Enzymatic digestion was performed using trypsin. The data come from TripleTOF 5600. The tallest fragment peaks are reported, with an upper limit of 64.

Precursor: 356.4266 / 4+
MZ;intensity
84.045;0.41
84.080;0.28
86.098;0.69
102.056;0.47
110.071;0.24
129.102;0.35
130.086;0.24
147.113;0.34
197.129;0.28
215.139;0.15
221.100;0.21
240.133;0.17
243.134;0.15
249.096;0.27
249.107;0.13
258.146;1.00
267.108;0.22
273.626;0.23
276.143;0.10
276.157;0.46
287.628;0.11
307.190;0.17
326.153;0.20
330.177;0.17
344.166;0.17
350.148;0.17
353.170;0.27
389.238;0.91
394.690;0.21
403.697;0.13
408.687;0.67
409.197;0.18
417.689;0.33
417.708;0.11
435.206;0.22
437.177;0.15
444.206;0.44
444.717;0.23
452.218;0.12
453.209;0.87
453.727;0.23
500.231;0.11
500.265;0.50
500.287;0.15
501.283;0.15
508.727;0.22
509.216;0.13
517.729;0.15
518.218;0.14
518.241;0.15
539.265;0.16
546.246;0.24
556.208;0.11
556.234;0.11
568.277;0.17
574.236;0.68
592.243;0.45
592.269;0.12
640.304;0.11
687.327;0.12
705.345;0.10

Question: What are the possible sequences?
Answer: EHTSHLEAELEK (prob. 99%)

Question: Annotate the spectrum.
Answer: 84.045 = E-H2O immonium; 84.080 = K-NH3 immonium; 86.098 = L/I immonium; 102.056 = a1; 110.071 = H immonium; 129.102 = y1-H2O; 130.086 = y1-NH3; 147.113 = y1; 215.139 = int(LE-CO); 243.134 = int(LE); 249.096 = b2-H2O; 258.146 = y2-H2O; 267.108 = b2; 276.157 = y2; 344.166 = b6-H2O^2; 350.148 = b3-H2O; 353.170 = b6^2; 389.238 = y3; 408.687 = b7-H2O^2; 417.689 = b7^2; 437.177 = b4-H2O; 444.206 = b8-H2O^2; 453.209 = b8^2; 500.265 = y4-H2O; 508.727 = b9-H2O^2; 517.729 = b9^2; 574.236 = b5-H2O; 592.243 = b5; 687.327 = b6-H2O